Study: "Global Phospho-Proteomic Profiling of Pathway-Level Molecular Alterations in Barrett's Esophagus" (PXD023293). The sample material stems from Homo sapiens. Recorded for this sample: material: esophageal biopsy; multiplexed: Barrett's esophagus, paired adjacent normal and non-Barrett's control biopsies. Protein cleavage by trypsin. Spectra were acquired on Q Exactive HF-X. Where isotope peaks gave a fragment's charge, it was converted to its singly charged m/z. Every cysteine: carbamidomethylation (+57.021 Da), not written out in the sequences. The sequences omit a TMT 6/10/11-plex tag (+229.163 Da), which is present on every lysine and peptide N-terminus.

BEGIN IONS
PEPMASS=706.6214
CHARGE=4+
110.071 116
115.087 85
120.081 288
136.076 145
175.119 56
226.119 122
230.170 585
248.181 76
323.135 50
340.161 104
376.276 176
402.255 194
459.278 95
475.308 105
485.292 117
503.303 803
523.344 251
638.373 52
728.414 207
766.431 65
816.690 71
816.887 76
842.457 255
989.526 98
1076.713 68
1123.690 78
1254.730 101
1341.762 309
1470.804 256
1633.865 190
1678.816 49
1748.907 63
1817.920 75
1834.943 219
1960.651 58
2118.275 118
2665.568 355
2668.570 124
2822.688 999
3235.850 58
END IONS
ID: TATPQNFSNYESMKQDFK
Assignment confidence: 99%
Elemental formula: C117[13C]12H198N27[15N]3O38S; Calculated monoisotopic mass: 2822.4518 Da; Precursor error: +1.7 ppm; Matched intensity: 66%; Cleavages seen: 14 of 17; Order taken from the database: T1-A2, P4-Q5, S8-N9
Annotation: 120.081 = imm(F); 136.076 = imm(Y); 226.119 = internal PQ; 230.170 = tag ion; 340.161 = internal PQN; 376.276 = y1; 402.255 = b2; 475.308 = a3; 485.292 = b3-H2O; 503.303 = b3; 523.344 = y2; 638.373 = y3; 728.414 = b5; 766.431 = y4; 842.457 = b6; 989.526 = b7; 1123.690 = y5; 1254.730 = y6; 1341.762 = y7; 1470.804 = y8; 1633.865 = y9; 1817.920 = y11-NH3; 1834.943 = y11